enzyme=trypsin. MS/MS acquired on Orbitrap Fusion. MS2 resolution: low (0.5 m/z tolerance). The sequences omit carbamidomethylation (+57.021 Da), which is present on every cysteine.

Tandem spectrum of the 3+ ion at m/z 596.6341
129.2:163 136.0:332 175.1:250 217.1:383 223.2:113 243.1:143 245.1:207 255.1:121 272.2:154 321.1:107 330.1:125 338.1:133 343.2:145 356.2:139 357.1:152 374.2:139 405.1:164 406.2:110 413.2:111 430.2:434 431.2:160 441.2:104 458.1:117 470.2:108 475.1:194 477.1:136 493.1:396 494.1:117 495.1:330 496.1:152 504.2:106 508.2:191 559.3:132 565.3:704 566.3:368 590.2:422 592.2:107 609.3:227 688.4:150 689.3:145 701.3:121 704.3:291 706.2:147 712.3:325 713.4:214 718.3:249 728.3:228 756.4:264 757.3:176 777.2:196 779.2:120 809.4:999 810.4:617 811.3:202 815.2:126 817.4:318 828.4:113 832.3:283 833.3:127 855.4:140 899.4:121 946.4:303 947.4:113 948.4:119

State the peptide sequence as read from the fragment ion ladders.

The neutral mass is 1786.880 Da for the 3+ precursor at m/z 596.6341.

y ions: C-terminus first, starting mass water plus a proton (19.018):
y1 175.1: +156.1 = R
y2 272.2: +97.1 = P
y3 343.2: +71.0 = A
y4 430.2: +87.0 = S
y5 590.2: +160.0 = C(+57.02)
y6 718.3: +128.1 = K/Q
y7 832.3: +114.0 = N
Final y -> MH+: 955.6 = residues not identified by this step

b series (read from the N-terminus; start 1.007, a proton):
b ion 405.1: +404.1 = residues not identified by this step
b ion 609.3: +204.2 = a gap that fits F + G, or G + M(+15.99) (order open)
b ion 756.4: +147.1 = F
b ion 855.4: +99.0 = V

Joining the ladders at b 855.4 and y 832.3: 101.2 = T

Result: <gap 404.1><gap 204.2>FVTN(K/Q)CSAPR, incomplete where a mass is shown.

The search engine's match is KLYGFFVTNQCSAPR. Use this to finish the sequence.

404.1 Da is KLY, whose residues add up to 404.242.
204.2 Da is GF, whose residues add up to 204.090.
The whole peptide comes to 1786.882 Da, against 1786.880 measured.

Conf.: 99%
What each peak is: {"430.2": "y(4)+", "590.2": "y(5)+", "136.0": "Imm-Y", "832.3": "y(7)+", "756.4": "b(6)+", "175.1": "y(1)+", "718.3": "y(6)+", "609.3": "b(5)+", "405.1": "b(3)+", "431.2": "y(4)+ M+1", "272.2": "y(2)+", "343.2": "y(3)+", "855.4": "b(7)+", "833.3": "y(7)+ M+1", "701.3": "y(6)-NH3+", "255.1": "y(2)-NH3+", "413.2": "y(4)-NH3+"}